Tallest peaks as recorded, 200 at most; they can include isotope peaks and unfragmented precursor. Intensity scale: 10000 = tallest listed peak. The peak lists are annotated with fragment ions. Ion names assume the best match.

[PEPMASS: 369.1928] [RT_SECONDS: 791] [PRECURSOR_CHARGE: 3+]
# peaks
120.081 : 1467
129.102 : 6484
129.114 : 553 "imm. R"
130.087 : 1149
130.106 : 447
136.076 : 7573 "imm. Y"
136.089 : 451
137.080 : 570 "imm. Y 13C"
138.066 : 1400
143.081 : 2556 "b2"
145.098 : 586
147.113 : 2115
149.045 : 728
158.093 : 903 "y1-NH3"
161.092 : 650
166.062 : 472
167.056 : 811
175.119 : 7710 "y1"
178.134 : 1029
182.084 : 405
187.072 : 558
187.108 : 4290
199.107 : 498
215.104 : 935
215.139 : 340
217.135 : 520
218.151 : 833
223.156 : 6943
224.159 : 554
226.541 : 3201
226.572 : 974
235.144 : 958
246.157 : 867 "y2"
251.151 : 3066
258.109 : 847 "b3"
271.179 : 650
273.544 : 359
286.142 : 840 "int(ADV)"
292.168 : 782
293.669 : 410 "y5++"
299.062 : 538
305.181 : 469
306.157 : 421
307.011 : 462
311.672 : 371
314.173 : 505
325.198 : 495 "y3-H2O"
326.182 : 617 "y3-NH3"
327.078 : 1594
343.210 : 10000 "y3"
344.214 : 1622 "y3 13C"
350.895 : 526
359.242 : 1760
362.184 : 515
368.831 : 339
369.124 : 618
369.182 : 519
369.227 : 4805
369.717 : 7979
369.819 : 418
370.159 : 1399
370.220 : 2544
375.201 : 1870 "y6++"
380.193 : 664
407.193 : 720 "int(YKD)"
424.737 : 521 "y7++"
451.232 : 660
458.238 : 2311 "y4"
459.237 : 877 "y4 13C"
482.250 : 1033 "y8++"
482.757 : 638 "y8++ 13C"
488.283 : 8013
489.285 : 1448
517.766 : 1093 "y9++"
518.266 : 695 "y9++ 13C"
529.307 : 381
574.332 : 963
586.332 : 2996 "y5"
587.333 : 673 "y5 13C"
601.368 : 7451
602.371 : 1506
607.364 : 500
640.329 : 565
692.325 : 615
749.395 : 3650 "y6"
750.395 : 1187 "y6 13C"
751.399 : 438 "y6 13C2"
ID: AADVYKDPAR [99%]
Elemental formula: C48H76N14O16
Error: +0.2 ppm
Intensity explained: 37%
Bond coverage: 9 of 9
Protein match: NAD-binding protein (FOMPIDRAFT_162356, S8DWL2)
Protein positions: 148-157
Neutral mass: 1104.557 Da
Residues whose order the peaks leave open: none

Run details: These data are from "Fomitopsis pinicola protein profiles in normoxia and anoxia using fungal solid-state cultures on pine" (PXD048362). Biological source: Fomitopsis pinicola. Shotgun proteomics compared the brown-rot fungus Fomitopsis pinicola grown in solid-state culture on pine wood under normoxia (air) and anoxia (nitrogen). The aim was to characterise the molecular changes, including wood-degrading enzymes, induced by each atmosphere. Protease for the digest: trypsin. The spectra were recorded on Orbitrap Exploris 480.